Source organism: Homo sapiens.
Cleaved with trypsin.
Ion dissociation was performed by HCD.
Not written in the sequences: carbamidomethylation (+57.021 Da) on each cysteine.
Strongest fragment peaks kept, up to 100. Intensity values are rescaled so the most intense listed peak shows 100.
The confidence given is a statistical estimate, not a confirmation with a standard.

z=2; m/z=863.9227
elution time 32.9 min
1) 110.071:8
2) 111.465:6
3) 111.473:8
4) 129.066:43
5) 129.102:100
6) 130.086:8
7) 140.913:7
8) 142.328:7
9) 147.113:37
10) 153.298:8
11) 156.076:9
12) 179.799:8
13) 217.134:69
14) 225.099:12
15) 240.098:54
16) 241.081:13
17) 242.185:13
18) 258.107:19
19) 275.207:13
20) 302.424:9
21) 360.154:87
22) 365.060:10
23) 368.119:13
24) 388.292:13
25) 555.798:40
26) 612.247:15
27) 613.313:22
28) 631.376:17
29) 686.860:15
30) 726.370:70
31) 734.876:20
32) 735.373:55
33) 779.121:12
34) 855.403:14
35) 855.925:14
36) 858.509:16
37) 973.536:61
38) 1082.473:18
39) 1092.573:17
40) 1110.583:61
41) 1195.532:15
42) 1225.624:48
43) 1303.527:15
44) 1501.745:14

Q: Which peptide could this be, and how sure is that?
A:
1. EQPFN[Deamidated]HDINNELKK | 99%

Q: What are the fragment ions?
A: 147.113 (y1), 275.207 (y2), 388.292 (y3), 631.376 (y5), 858.509 (y7), 973.536 (y8), 1110.583 (y9), 555.798 (y9++), 1225.624 (y10), 613.313 (y10++), 735.373 (y12++), 258.107 (b2), 129.102 (y1-H2O), 130.086 (y1-NH3), 1092.573 (y9-H2O), 726.370 (y12-H2O++), 240.098 (b2-H2O), 241.081 (b2-NH3), 855.403 (p-NH3++), 242.185 (LK internal), 360.154 (PFN[Deamidated] internal), 368.119 (N[Deamidated]HD internal), 110.071 (imm H)

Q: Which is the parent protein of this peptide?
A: Inactive peptidyl-prolyl cis-trans isomerase FKBP6 (FKBP6, O75344), residues 282 to 295.

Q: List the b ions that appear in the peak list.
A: b2.